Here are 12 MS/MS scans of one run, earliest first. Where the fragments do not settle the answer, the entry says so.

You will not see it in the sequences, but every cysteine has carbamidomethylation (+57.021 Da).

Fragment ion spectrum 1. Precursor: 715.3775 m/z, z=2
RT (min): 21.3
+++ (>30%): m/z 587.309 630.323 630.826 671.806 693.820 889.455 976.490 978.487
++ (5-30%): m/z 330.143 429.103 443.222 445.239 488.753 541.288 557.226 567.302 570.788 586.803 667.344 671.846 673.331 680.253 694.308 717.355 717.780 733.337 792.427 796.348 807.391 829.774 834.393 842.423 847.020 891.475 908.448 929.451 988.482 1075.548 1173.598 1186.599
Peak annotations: 567.302 (y4), 792.427 (y6 +PQ), 889.455 (y7 +P), 445.239 (y7++), 976.490 (y8 +S), 488.753 (y8++), 1075.548 (y9 +V), 586.803 (y10++ +P), 630.323 (y11++ +S), 541.288 (b6), 1186.599 (b11), 630.826 (y11++ M+1)
Ranking:
1. AVSPVSPPQHWPK (99%)
Molecular formula: C67H100N18O17

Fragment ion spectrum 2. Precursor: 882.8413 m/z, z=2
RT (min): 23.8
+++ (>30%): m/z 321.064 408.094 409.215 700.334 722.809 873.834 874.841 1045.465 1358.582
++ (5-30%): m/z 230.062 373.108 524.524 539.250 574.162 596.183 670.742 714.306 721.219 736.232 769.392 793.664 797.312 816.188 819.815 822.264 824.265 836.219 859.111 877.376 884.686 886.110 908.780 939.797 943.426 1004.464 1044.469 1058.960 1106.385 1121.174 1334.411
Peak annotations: 409.215 (y3 +SFR), 700.334 (y6 +GSF), 943.426 (y8 +QD), 1044.469 (y9 +T), 722.809 (y13++), 321.064 (b2 +CC), 408.094 (b3 +S), 721.219 (b6 +PSE), 822.264 (b7 +T), 539.250 (y4-NH3), 714.306 (y13-NH3++), 574.162 (b5-H2O), 873.834 (precursor-H2O++)
Ranking:
1. CCSPSETQDGSFSFR (90%)
Molecular formula: C71H105N21O28S2

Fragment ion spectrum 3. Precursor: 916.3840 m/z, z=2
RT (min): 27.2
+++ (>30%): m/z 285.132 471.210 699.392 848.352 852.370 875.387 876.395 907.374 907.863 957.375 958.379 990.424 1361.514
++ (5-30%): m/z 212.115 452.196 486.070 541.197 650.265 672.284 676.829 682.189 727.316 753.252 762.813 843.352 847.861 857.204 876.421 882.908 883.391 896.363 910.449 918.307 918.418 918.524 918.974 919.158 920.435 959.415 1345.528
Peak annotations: 875.387 (y7), 990.424 (y8 +D), 847.861 (y13++), 285.132 (b2 +HF), 471.210 (b3 +W), 727.316 (b5 +QQ), 957.375 (b7 +DD), 672.284 (y11-H2O++), 762.813 (b12-H2O++), 907.374 (precursor-H2O++), 907.863 (precursor-NH3++)
Ranking:
1. HFWQQDDPQSSWDR (90%)
Molecular formula: C81H106N24O26

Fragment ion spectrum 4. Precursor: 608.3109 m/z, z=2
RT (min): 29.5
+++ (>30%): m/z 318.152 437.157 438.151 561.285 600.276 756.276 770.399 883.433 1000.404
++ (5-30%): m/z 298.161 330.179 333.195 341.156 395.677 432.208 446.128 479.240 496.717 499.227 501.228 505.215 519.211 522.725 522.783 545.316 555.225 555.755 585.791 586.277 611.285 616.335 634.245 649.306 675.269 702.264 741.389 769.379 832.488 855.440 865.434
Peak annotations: 333.195 (y2 +WK), 883.433 (b7), 855.440 (y7-H2O), 865.434 (b7-H2O)
Ranking:
1. RWEPSLNWK (60%)

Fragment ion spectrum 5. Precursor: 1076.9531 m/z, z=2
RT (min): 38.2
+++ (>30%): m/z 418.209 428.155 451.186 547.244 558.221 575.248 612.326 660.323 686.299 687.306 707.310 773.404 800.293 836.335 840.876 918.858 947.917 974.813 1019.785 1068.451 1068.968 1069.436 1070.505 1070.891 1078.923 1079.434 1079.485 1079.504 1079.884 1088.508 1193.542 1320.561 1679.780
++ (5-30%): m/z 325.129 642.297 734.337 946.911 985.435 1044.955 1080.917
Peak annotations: 418.209 (y3 +DQR), 547.244 (y4 +E), 660.323 (y5 +L), 773.404 (y6 +L), 946.911 (y15++), 687.306 (b6), 428.155 (b4-H2O), 1044.955 (precursor-CH4SO++), 1068.451 (precursor-NH3++)
Ranking:
1. EMGQLQM(ox)EQCELLEDQR (85%)
Molecular formula: C85H141N25O34S3

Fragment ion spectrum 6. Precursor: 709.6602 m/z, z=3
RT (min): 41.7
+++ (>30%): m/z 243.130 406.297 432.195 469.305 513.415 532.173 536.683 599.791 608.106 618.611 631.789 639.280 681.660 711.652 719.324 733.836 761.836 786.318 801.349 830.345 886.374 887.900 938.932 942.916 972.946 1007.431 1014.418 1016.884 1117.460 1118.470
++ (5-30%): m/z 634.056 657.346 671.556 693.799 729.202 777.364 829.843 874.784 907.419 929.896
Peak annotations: 1117.460 (y9), 786.318 (y13++), 829.843 (y14++ +S), 886.374 (y15++ +L), 942.916 (y16++ +L), 1007.431 (y17++ +E), 243.130 (b2 +LE), 1118.470 (y9 M+1)
Ranking:
1. LELLSGEHMPEDEEELEK (60%)

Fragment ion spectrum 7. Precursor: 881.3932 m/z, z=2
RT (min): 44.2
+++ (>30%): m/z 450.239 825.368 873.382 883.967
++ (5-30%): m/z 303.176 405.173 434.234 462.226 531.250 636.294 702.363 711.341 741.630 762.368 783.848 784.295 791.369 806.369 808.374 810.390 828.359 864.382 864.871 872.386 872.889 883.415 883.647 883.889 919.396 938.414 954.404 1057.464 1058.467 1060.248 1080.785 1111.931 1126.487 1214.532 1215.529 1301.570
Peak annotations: 303.176 (y2 +QR), 450.239 (y3 +F), 825.368 (y6 +PM(ox)M), 954.404 (y7 +E), 1126.487 (y9 +AT), 462.226 (b4), 636.294 (b6 +SS), 808.374 (b8 +AT), 531.250 (b5-H2O), 919.396 (b9-H2O), 434.234 (a4), 872.386 (precursor-H2O++), 872.889 (precursor-NH3++)
Ranking:
1. SLNFSSATEPM(ox)MFQR (50%)
2. SLNFSSATEPMM(ox)FQR (40%)
Same sequence; the site is what is uncertain.

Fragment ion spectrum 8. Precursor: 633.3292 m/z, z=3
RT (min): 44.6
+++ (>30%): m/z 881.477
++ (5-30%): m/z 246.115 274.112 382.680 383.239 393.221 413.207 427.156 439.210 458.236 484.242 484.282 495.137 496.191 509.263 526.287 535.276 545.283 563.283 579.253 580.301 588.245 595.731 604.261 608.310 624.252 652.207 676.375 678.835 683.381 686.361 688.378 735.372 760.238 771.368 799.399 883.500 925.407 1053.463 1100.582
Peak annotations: 383.239 (y3 +HVK), 484.282 (y4 +T), 881.477 (y8), 274.112 (b2 +SW), 458.236 (b4 +LA), 799.399 (b7 +VNQ)
Ranking:
1. SWLAVNQAFPVSNTHVK (90%)
Molecular formula: C87H132N24O24

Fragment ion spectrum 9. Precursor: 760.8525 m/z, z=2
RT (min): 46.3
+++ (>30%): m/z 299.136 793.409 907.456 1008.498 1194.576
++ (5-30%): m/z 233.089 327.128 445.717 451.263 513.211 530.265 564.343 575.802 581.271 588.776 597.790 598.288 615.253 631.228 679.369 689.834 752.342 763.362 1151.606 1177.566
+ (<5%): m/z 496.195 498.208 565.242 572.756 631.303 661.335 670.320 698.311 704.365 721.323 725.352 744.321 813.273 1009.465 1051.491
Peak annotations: 451.263 (y3 +YIR), 564.343 (y4 +L), 679.369 (y5 +D), 793.409 (y6 +N), 907.456 (y7 +N), 1008.498 (y8 +T), 1194.576 (y9 +W), 597.790 (y9++), 327.128 (b2 +YY), 513.211 (b3 +W), 445.717 (y7-NH3++), 670.320 (y10-H2O++), 299.136 (a2), 752.342 (precursor-NH3++), 598.288 (y9++ M+1)
Ranking:
1. YYWTNNDLYIR (99%)
Molecular formula: C72H97N17O20

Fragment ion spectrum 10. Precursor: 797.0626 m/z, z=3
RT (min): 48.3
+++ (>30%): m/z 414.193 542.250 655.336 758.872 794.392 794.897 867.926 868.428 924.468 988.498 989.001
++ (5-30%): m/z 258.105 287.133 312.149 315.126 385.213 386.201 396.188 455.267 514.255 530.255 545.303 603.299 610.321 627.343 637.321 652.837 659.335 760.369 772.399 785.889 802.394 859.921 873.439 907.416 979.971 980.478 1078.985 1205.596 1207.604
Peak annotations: 385.213 (y3 +HTK), 980.478 (y8), 1205.596 (y10 +PQ), 603.299 (y10++), 652.837 (y11++ +V), 758.872 (y13++ +PD), 794.392 (y14++ +A), 867.926 (y15++ +F), 924.468 (y16++ +I), 988.498 (y17++ +Q), 315.126 (b4), 414.193 (b5 +V), 542.250 (b6 +Q), 655.336 (b7 +I), 802.394 (b8 +F), 873.439 (b9 +A), 785.889 (y14-NH3++), 979.971 (y17-NH3++), 396.188 (b5-H2O), 637.321 (b7-H2O), 287.133 (a4), 386.201 (a5), 514.255 (a6), 627.343 (a7), 258.105 (int GAE), 794.897 (y14++ M+1), 868.428 (y15++ M+1), 989.001 (y17++ M+1)
Ranking:
1. GGAEVQIFAPDVPQMHVIDHTK (90%)
Molecular formula: C106H165N29O32S

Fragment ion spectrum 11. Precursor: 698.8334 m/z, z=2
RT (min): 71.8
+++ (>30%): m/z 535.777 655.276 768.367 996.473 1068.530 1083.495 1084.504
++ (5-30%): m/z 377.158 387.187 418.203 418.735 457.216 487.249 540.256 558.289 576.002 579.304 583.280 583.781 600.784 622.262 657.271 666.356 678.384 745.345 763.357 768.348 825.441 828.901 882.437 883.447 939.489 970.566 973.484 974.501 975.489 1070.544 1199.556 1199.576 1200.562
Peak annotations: 540.256 (y4), 655.276 (y5 +D), 768.367 (y6 +I), 996.473 (y8 +DL), 1083.495 (y9 +S), 583.280 (y10-NH3++), 583.781 (y10-NH3++ M+1), 1084.504 (y9 M+1)
Ranking:
1. DVVSDLIDSFMR (90%)
Molecular formula: C60H97N15O21S

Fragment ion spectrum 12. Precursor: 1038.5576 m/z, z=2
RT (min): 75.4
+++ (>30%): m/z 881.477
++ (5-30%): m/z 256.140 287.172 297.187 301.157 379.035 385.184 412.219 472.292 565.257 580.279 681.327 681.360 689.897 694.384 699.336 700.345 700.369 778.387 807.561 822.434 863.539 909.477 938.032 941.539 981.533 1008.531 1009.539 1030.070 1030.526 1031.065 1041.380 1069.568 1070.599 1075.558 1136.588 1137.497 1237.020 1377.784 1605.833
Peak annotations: 1377.784 (y12), 881.477 (y15++ +PWT), 938.032 (y16++ +I), 981.533 (y17++ +S), 412.219 (b4), 699.336 (b6 +WT), 909.477 (b8 +PL), 1008.531 (b9 +V), 1136.588 (b10 +Q), 1605.833 (b14), 580.279 (b5-H2O), 681.327 (b6-H2O), 778.387 (b7-H2O), 287.172 (a3), 1030.070 (precursor-NH3++), 385.184 (int PWT), 694.384 (int PWTPLV)
Ranking:
1. NSIPWTPLVQPVCLPNIK (90%)
Molecular formula: C96H154N24O25S

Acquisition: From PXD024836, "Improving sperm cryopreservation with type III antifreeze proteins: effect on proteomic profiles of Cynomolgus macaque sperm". Sample conditions: organism: Macaca fascicularis; material: sperm. Digestion protease: trypsin. Mass spectrometer: timsTOF Pro.